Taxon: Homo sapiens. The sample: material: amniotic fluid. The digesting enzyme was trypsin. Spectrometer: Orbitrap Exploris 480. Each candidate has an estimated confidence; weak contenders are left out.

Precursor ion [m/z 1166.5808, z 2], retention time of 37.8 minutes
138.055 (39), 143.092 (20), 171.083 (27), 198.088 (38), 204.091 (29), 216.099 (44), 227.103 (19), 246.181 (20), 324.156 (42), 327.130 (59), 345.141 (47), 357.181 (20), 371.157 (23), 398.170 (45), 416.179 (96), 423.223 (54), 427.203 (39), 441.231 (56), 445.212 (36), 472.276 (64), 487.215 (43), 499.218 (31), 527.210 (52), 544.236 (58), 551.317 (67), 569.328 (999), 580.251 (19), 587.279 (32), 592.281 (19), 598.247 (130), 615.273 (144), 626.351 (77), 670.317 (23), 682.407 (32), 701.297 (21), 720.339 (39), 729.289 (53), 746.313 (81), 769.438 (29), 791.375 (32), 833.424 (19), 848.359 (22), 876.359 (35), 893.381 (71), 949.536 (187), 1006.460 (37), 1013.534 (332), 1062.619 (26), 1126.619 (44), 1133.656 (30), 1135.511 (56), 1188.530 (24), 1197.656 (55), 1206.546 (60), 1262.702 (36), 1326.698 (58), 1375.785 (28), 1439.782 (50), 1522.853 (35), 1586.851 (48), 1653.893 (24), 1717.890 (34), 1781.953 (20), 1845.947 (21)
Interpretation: [Carbamidomethyl]-GTEAAGAMFLEAIPM[Oxidation]SIPPEVK [tentative]
Annotated peaks:
m/z 198.088: b2-H2O
m/z 216.099: b2
m/z 227.103: int. PE
m/z 246.181: y2
m/z 324.156: int. PPE
m/z 327.130: b3-H2O
m/z 345.141: b3
m/z 398.170: b4-H2O
m/z 416.179: b4
m/z 423.223: int. PPEV
m/z 445.212: int. IPM[Oxidation]S
m/z 472.276: y4
m/z 487.215: b5
m/z 544.236: b6
m/z 551.317: y5-H2O
m/z 569.328: y5
m/z 587.279: a7
m/z 615.273: b7
m/z 682.407: y6
m/z 746.313: b8
m/z 769.438: y7
m/z 893.381: b9
m/z 949.536: y9-CH4SO
m/z 1006.460: b10
m/z 1013.534: y9
m/z 1062.619: y10-CH4SO
m/z 1126.619: y10
m/z 1133.656: y11-CH4SO
m/z 1135.511: b11
m/z 1188.530: b12-H2O
m/z 1197.656: y11
m/z 1206.546: b12
m/z 1262.702: y12-CH4SO
m/z 1326.698: y12
m/z 1375.785: y13-CH4SO
m/z 1439.782: y13
m/z 1522.853: y14-CH4SO
m/z 1586.851: y14
m/z 1653.893: y15-CH4SO
m/z 1717.890: y15
m/z 1781.953: y17-CH4SO
m/z 1845.947: y17